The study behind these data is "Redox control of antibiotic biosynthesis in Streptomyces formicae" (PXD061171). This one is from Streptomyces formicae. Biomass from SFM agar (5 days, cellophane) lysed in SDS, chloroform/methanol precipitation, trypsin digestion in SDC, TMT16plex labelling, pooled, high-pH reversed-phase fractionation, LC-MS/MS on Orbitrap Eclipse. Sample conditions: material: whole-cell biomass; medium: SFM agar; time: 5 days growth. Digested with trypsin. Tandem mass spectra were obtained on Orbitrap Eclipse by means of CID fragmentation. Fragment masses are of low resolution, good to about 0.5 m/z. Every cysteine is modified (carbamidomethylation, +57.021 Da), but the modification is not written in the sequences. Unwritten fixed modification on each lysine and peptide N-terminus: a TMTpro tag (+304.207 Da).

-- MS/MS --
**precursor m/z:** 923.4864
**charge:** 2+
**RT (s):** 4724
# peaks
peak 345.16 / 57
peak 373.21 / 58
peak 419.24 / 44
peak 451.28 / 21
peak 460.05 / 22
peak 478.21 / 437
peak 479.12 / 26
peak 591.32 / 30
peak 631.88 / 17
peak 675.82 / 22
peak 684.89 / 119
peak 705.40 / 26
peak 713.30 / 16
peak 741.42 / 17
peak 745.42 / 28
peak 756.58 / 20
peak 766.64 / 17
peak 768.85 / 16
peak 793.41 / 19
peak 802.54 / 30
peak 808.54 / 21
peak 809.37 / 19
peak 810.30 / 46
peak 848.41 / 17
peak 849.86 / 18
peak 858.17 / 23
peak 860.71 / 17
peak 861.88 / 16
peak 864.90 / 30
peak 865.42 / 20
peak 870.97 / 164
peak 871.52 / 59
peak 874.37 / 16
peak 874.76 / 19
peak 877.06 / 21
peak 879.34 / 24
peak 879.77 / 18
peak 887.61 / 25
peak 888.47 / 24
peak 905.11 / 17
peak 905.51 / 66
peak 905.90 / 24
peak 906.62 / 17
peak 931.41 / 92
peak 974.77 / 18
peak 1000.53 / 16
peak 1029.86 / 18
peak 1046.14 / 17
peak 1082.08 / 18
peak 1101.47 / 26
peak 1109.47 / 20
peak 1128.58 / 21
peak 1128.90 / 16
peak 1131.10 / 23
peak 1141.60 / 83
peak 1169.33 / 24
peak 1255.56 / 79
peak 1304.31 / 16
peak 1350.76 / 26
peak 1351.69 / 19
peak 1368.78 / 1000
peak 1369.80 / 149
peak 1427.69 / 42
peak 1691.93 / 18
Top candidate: NPQTGEPINIPAGFS (0.99)
Modifications: only the fixed ones
Molecular formula: C76[13C]7H129N19[15N]2O26
Share of listed intensity explained: 60%
Cleavages seen: 7 of 14
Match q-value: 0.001
Organism: Streptomyces formicae
Precursor neutral mass: 1844.958 Da
Residues whose order the peaks leave open: P2-T4, P7-I8, P11-S15
Peak annotations: 478.21 [y5], 591.32 [y6], 705.40 [y7], 1101.47 [y11], 1427.69 [y14], 419.24 [b1], 745.42 [b4], 802.54 [b5], 931.41 [b6], 1141.60 [b8], 1255.56 [b9], 1368.78 [b10], 1350.76 [b10-H2O], 479.12 [y5 isotope], 1369.80 [b10 isotope]